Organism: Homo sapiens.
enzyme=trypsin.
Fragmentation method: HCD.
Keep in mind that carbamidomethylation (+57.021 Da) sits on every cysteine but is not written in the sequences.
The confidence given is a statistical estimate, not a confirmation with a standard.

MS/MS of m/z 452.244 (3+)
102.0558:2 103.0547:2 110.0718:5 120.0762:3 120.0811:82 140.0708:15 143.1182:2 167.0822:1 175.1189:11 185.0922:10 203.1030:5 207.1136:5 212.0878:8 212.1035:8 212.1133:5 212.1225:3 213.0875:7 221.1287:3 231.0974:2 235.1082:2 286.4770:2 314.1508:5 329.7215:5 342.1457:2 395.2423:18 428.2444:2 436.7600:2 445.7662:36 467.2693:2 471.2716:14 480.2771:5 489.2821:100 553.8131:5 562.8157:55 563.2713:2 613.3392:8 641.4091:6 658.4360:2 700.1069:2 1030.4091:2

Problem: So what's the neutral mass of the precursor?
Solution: Mass (neutral) 1353.710 Da, computed as (m/z − 1.00728) × 3.

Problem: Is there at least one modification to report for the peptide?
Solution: None.

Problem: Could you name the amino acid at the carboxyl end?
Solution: Arginine (R).

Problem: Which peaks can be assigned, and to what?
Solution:
  489.28 y8++
  120.08 immonium F
  562.82 y9++
  445.77 y7++
  395.24 y6++
  175.12 y1
  613.34 y10++
  213.09 b2-H2O
  641.41 y5-NH3
  207.11 int(FS-CO)
  203.10 a2
  553.81 y9-H2O++
  329.72 y5++
  480.28 y8-H2O++
  235.11 int(FS)
  436.76 y7-H2O++
  231.10 b2
  658.44 y5
  102.06 a1

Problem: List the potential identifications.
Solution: ETFSTMTLLRR (confidence 99%)

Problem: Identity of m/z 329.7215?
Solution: m/z 329.7215, ion y5++, the last 5 residues (TLLRR), charge 2+.

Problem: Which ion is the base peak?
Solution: Ion: y8++. m/z: 489.2821. Corresponds to the last 8 residues (STMTLLRR), charge 2+.

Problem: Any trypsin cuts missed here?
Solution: The peptide has 1, after R10.

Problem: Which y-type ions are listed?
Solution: y1, y5, y6, y7, y8, y9 and y10.